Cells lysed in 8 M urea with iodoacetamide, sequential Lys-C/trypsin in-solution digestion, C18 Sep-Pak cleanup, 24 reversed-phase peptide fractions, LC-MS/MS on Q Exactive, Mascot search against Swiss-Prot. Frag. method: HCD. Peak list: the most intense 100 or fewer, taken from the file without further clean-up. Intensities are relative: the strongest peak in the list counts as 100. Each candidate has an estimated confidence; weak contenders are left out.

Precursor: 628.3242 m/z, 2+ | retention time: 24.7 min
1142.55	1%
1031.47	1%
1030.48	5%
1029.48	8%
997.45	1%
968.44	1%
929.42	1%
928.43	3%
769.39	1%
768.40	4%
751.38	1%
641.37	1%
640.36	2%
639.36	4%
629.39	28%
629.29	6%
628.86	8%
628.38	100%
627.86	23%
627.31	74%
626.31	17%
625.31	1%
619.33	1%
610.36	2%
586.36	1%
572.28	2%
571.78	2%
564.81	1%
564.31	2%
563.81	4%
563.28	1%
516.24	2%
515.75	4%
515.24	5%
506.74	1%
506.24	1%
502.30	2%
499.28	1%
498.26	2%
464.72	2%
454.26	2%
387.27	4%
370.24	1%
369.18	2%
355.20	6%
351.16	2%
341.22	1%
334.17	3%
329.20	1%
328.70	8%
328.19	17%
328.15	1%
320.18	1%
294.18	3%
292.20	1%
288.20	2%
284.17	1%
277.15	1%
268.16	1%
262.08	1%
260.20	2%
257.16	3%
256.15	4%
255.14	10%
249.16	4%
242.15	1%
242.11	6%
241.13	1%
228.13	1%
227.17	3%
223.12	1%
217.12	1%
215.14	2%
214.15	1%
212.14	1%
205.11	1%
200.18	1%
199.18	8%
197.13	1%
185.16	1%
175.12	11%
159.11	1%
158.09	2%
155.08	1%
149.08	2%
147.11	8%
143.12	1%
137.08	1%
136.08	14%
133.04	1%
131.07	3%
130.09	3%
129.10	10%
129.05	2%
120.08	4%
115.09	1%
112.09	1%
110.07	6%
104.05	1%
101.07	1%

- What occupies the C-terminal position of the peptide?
  Arginine [R].

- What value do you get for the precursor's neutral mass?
  It is 1254.634 Da, since (m/z − 1.00728) × 2 gives that value.

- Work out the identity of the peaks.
  y1 +R (175.12), y2 +L (288.20), y3 +V (387.27), y4 +D (502.30), y5 +H (639.36), y5++ (320.18), y6 +E (768.40), y7 +C[Carbamidomethyl] (928.43), y7++ (464.72), y8 +T (1029.48), y8++ (515.24), y9 +L (1142.55), y9++ (571.78), b2 +IL (227.17), b8 (968.44), y1-NH3 (158.09), y3-NH3 (370.24), y6-NH3 (751.38), y8-H2O++ (506.24), a2 (199.18), parent-H2O++ (619.33), immonium H (110.07), immonium R-NH3 (112.09), immonium C(cam) (133.04), a2 isotope (200.18), y8-H2O++ isotope (506.74), y8++ isotope (515.75), y9++ isotope (572.28), y5 isotope (640.36), y5 2nd isotope (641.37), y8 isotope (1030.48)

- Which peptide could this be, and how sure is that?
  ILTC[Carbamidomethyl]EHDVLR
Posterior probability: 0.99
Next best: none close

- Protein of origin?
  Neutral cholesterol ester hydrolase 1 (NCEH1, Q6PIU2), residues 342 to 351.